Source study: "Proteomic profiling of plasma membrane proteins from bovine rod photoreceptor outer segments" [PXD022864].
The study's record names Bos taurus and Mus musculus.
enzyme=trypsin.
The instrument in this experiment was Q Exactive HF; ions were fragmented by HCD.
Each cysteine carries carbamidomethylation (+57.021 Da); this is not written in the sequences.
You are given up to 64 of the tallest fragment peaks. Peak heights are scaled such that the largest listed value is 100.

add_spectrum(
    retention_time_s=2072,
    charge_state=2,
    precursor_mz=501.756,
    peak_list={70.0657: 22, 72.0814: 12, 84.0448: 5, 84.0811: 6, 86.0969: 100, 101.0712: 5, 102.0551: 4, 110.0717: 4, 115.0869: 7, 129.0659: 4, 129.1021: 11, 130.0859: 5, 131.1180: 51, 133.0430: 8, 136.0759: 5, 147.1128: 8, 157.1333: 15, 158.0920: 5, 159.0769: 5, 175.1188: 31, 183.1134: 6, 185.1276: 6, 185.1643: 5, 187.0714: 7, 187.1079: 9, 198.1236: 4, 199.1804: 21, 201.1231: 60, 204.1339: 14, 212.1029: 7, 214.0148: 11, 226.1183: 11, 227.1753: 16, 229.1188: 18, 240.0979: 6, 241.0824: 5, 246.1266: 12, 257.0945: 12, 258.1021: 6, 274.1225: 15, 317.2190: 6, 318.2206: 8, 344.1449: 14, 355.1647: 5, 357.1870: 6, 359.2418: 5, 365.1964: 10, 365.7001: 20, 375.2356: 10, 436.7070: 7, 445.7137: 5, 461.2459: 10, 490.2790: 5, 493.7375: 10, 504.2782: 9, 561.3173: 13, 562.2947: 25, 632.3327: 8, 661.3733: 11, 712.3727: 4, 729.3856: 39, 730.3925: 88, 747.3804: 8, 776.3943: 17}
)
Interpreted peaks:
| m/z | ion |
|---|---|
| 175.1188 | y1+ |
| 375.2356 | y3+ |
| 504.2782 | y4+ |
| 632.3327 | y5+ |
| 729.3856 | y6+ |
| 365.1964 | y6++ |
| 274.1225 | b2+ |
| 158.0920 | y1-NH3+ |
| 712.3727 | y6-NH3+ |
| 436.7070 | y7-NH3++ |
| 246.1266 | a2+ |
| 70.0657 | imm. P |
| 84.0448 | imm. E-H2O |
| 86.0969 | imm. L/I |
| 101.0712 | imm. Q |
| 102.0551 | imm. E |
| 133.0430 | imm. C(cam) |
Sequence: ICPQESLR, secure
PTMs: only the fixed ones | Monoisotopic mass: 1001.4964 Da | Bond coverage: 5 of 7 | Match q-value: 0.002 | Taxon: Mus musculus | Precursor neutral mass: 1001.497 Da | Residues the ladder does not order: I1-C2, S6-L7